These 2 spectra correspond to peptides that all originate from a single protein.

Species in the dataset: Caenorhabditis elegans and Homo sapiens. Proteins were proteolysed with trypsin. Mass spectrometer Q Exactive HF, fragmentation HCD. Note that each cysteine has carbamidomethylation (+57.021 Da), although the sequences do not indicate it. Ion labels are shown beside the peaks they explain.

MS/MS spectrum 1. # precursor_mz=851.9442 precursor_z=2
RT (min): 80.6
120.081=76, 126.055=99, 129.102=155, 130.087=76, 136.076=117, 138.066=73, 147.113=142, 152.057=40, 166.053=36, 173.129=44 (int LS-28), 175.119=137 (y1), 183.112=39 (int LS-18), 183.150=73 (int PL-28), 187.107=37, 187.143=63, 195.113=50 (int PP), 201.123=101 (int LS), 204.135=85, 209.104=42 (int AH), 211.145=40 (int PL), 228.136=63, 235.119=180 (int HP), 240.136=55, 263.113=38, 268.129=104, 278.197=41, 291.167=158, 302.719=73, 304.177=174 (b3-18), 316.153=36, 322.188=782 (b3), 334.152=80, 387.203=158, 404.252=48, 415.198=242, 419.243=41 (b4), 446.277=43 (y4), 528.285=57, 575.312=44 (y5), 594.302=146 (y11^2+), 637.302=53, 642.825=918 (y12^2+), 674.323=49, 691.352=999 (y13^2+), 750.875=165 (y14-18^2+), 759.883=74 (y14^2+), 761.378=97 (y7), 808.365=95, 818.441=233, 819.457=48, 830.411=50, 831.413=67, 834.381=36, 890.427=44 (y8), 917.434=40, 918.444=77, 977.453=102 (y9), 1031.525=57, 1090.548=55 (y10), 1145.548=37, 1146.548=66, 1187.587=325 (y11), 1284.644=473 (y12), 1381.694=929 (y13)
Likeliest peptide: LAHPPPLSEGEELASR
Assignment confidence: 99%
Alternative assignments: none found

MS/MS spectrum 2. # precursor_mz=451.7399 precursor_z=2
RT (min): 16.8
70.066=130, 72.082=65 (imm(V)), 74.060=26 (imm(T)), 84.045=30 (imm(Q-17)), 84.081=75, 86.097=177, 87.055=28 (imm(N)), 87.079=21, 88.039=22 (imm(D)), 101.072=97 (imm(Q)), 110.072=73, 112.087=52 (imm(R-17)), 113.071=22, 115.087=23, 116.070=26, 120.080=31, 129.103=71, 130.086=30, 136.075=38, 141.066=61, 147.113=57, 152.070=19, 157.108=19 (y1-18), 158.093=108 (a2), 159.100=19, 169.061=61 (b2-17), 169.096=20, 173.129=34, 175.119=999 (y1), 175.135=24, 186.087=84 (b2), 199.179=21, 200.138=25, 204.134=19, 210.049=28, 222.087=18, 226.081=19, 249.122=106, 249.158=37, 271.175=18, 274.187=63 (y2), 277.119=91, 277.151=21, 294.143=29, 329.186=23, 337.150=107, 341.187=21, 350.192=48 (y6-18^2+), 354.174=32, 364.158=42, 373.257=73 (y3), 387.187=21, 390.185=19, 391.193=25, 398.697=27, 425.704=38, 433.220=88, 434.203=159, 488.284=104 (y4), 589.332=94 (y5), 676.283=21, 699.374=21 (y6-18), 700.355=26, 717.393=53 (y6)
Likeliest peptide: ANQTDVVR
Assignment confidence: 99%
Alternative assignments: none found

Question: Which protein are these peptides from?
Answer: AO13 ankyrin (unc-44, Q17343, Caenorhabditis elegans).